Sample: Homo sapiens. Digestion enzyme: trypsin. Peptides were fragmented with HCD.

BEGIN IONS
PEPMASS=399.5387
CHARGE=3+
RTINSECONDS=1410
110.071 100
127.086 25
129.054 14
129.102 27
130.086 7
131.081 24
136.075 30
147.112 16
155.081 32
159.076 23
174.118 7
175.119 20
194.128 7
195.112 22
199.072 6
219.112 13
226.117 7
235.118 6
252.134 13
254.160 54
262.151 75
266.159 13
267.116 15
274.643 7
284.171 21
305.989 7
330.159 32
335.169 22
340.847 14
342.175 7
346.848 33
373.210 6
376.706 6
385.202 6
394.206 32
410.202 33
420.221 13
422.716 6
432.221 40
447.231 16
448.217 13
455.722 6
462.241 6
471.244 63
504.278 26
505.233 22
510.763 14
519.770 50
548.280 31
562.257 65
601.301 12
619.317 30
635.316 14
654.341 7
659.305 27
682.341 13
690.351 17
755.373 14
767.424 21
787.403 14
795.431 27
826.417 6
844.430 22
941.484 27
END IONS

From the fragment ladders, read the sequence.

The precursor ion at m/z 399.5387 carries charge 3+, so its neutral mass is 1195.594 Da.

From the C-terminus, the y series, with water plus one proton (19.018) as its origin:
y1 147.112: +128.094 = K
y2 284.171: +137.059 = H
y3 447.231: +163.060 = Y
y4 548.280: +101.049 = T
y5 619.317: +71.037 = A
y6 690.351: +71.034 = A
y7 787.403: +97.052 = P
y8 844.430: +57.027 = G
y9 941.484: +97.054 = P
End of the y ladder to MH+: 255.12 = an unassigned stretch

b ladder from the N-terminus, baseline proton = 1.007:
b2 159.076: +158.069 = a gap that fits A + S, or G + T (order open)
b(n) 410.202: +251.126 = an unassigned stretch

Given the precursor mass, the b ion at 159.076 and the y ion at 941.484 break bonds that are 97.05 apart: P

What the steps support is (158.069 Da)PPGPAATYHK; they leave the rest open.

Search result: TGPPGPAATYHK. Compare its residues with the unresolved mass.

TG accounts for the 158.069 gap (calc. 158.069).
Calculated mass 1195.599 Da; observed 1195.594 Da.

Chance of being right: 0.99
Identified fragments: 147.112 is y_1 +K, 284.171 is y_2 +H, 447.231 is y_3 +Y, 548.280 is y_4 +T, 274.643 is y_4²⁺, 619.317 is y_5 +A, 690.351 is y_6 +A, 787.403 is y_7 +P, 394.206 is y_7²⁺, 844.430 is y_8 +G, 422.716 is y_8²⁺, 941.484 is y_9 +P, 471.244 is y_9²⁺, 519.770 is y_10²⁺ +P, 346.848 is y_10³⁺, 159.076 is b_2 +TG, 410.202 is b_5 +PPG, 129.102 is y_1-H2O, 130.086 is y_1-NH3, 266.159 is y_2-H2O, 601.301 is y_5-H2O, 385.202 is y_7-H2O²⁺, 826.417 is y_8-H2O, 462.241 is y_9-H2O²⁺, 510.763 is y_10-H2O²⁺, 335.169 is b_4-H2O, 131.081 is a_2, 127.086 is GP-CO internal, 155.081 is GP internal, 195.112 is PP internal, 226.117 is GPA internal, 252.134 is GPP internal, 420.221 is PPGPA internal, 110.071 is H immonium, 136.075 is Y immonium